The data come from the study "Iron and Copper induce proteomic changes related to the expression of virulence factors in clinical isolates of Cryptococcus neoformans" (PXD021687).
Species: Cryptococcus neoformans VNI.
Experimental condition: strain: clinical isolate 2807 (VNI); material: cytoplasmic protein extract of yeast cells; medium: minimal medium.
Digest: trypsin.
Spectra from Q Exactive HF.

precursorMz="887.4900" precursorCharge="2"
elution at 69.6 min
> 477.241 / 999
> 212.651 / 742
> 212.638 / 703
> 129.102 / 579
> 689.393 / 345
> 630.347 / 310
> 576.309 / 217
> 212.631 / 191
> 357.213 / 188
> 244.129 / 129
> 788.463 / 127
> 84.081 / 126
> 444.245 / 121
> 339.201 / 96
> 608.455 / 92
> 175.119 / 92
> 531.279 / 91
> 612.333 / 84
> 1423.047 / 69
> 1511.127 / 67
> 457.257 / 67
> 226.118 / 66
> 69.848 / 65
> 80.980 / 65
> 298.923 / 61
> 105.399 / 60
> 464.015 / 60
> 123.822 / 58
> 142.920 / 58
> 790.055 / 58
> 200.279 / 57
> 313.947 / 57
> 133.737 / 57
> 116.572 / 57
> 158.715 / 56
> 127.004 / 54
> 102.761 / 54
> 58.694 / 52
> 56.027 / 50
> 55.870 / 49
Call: IDKSSVNEIVLVGGSTR, 0.99
Modified residues: none
Formula: C75H132N22O27
Mass error: +1.3 ppm
Intensity explained: 45%
Bond coverage: 9 of 16
Precursor neutral mass: 1772.965 Da
Ion assignments:
175.119  y(1)
477.241  y(5)
576.309  y(6)
689.393  y(7)
788.463  y(8)
357.213  b(3)
444.245  b(4)
531.279  b(5)
630.347  b(6)
339.201  b(3)-H2O
612.333  b(6)-H2O
244.129  DK internal
84.081  immonium K-NH3